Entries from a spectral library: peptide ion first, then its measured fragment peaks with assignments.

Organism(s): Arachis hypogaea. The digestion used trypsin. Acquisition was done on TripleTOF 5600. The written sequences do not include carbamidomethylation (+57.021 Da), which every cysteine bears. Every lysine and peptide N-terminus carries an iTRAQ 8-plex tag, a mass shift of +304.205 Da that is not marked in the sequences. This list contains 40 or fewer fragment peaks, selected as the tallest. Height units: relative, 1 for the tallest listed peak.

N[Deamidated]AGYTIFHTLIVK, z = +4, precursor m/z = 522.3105
110.068 [0.50]
136.073 [0.85] (Imm-Y)
141.096 [0.10]
143.098 [0.12]
145.098 [0.08]
147.106 [0.10]
153.105 [0.18]
187.142 [0.19]
193.093 [0.09]
201.176 [0.39]
203.183 [0.14]
205.187 [0.15]
219.192 [0.30]
221.096 [0.10]
221.106 [0.07]
221.194 [0.08]
239.113 [0.14] (int. HT)
257.138 [0.10] (int. FH-CO)
268.105 [0.08]
285.134 [0.29] (int. FH)
305.210 [0.21]
368.180 [0.09]
420.238 [1.00] (b1)
451.315 [0.80] (y1)
491.268 [0.17] (b2)
491.290 [0.14]
548.284 [0.20]
548.302 [0.40] (b3)
548.318 [0.08]
550.388 [0.26] (y2)
655.839 [0.13] (b9++)
663.458 [0.11] (y3)
711.344 [0.09]
711.383 [0.09]
794.415 [0.10]
812.390 [0.07]
925.467 [0.09]
1072.573 [0.11] (b7)
1266.641 [0.08]
1292.668 [0.15] (b9-H2O)
Probability: 99%

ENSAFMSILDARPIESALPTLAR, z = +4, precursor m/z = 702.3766
110.067 [0.23]
136.072 [0.69]
143.101 [0.27]
147.104 [0.21]
159.087 [0.19]
173.123 [0.22]
175.117 [0.39] (y1)
183.144 [0.38]
201.120 [0.18]
201.177 [0.47]
219.191 [0.35]
229.117 [0.27]
259.092 [0.20]
268.162 [0.23]
326.178 [0.19]
376.244 [0.30]
404.276 [0.21]
434.254 [0.57] (b1)
451.317 [0.37]
540.323 [0.22] (y5-NH3)
557.346 [1.00] (y5)
617.330 [0.35] (b3-H2O)
635.329 [0.37] (b3)
635.350 [0.27]
706.352 [0.72]
706.380 [0.50] (b4)
734.438 [0.22]
755.432 [0.24] (y14++)
853.433 [0.22] (b5)
853.451 [0.26]
868.523 [0.20] (y16++)
897.489 [0.20]
898.516 [0.21]
953.515 [0.20]
984.497 [0.21] (b6)
1053.548 [0.20]
1167.696 [0.30] (y11)
1394.833 [0.81] (y13)
1623.912 [0.22]
1823.060 [0.47] (y17)
Probability: 99%